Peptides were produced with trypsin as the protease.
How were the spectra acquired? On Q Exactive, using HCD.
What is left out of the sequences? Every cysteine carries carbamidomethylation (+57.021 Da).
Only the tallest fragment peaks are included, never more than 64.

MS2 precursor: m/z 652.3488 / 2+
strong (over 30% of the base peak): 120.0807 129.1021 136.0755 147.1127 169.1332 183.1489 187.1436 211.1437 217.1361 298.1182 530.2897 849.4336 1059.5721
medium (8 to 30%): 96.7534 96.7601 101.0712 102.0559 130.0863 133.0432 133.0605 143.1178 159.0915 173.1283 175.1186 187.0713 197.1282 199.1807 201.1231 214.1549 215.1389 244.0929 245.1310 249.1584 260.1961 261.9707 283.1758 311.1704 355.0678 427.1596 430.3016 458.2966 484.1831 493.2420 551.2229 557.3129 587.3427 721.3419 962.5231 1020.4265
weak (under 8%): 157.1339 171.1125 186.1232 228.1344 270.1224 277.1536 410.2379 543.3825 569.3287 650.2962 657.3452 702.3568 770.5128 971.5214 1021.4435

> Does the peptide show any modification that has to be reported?
Modifications to report: none.

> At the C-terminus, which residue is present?
Residue: lysine (K).

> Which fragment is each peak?
* 102.0559 = immonium E
* 120.0807 = immonium F
* 129.1021 = y1-H2O
* 130.0863 = y1-NH3
* 147.1127 = y1
* 217.1361 = a2
* 245.1310 = b2
* 260.1961 = y2
* 458.2966 = y4
* 530.2897 = y9²⁺
* 569.3287 = y5-H2O
* 587.3427 = y5
* 849.4336 = y7
* 962.5231 = y8
* 1059.5721 = y9

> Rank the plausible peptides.
IMPLFDEPTLK
Assignment confidence: good
Lower-ranked matches: none

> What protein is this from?
glutamyl aminopeptidase (TRIADDRAFT_63839, B3RUZ0, Trichoplax adhaerens), residues 252 to 262.

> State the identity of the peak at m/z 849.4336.
m/z 849.4336 is y7: the last 7 residues (FDEPTLK), charge 1+.

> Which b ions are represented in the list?
b2.

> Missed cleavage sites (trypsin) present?
Count: 0.